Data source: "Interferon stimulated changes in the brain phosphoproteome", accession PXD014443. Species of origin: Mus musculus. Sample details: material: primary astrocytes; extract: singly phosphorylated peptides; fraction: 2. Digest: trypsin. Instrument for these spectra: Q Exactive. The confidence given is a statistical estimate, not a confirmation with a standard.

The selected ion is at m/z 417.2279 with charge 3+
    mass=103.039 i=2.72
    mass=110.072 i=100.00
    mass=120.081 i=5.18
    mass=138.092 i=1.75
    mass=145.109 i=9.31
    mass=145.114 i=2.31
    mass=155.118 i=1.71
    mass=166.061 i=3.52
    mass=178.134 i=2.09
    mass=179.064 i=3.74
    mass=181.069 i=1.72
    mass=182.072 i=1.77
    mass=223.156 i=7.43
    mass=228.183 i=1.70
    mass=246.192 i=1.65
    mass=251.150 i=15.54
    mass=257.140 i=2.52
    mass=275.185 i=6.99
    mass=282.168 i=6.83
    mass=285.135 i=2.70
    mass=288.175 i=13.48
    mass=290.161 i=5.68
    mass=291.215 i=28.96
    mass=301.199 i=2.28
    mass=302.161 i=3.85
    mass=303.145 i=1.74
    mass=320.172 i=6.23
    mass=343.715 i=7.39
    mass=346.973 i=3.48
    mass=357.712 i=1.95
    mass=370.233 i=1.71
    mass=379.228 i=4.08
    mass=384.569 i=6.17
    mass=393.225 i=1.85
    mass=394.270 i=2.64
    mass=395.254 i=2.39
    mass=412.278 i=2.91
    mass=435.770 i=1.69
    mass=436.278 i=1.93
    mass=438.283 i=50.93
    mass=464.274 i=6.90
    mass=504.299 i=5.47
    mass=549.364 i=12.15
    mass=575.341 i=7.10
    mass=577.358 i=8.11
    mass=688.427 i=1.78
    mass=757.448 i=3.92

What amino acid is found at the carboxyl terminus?
Lysine (K)

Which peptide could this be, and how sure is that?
{"[iTRAQ4plex]-HIS[Phospho]IHFK[iTRAQ4plex]": "99%"}

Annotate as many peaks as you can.
- imm H, 110.072
- imm F, 120.081
- whole tag, 145.109
- internal IH-28, 223.156
- internal IH, 251.150
- internal HF-28, 257.140
- b1, 282.168
- internal HF, 285.135
- y3^2, 288.175
- y1, 291.215
- b5-98^2, 357.712
- y5-98^2, 379.228
- p-98^3, 384.569
- b2, 395.254
- y6-98^2, 435.770
- y2, 438.283
- b3-98, 464.274
- y3, 575.341
- b4-98, 577.358
- y4, 688.427
- y5-98, 757.448